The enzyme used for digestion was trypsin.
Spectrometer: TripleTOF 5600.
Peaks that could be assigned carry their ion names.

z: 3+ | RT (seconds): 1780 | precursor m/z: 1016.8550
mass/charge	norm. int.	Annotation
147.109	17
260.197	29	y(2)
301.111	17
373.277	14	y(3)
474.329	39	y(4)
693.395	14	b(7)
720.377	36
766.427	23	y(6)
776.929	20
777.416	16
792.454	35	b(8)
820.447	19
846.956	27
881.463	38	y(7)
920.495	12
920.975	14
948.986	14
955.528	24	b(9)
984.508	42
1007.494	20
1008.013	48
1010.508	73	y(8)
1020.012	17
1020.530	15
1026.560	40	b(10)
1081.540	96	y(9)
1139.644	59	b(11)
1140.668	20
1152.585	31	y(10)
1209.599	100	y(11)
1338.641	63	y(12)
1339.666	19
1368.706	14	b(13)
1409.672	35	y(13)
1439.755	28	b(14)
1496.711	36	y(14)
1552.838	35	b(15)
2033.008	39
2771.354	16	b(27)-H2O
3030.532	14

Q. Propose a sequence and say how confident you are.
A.
- VPIPTGQVYAINDALSAEGAAEDYETILK (0.95)

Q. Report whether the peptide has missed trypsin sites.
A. There are none.

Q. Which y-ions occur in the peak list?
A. y2, y3, y4, y6, y7, y8, y9, y10, y11, y12, y13 and y14.

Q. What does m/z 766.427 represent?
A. m/z 766.427 is assigned as y(6), that is, the last 6 residues (YETILK), charge 1+.

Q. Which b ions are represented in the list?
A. b7, b8, b9, b10, b11, b13, b14 and b15.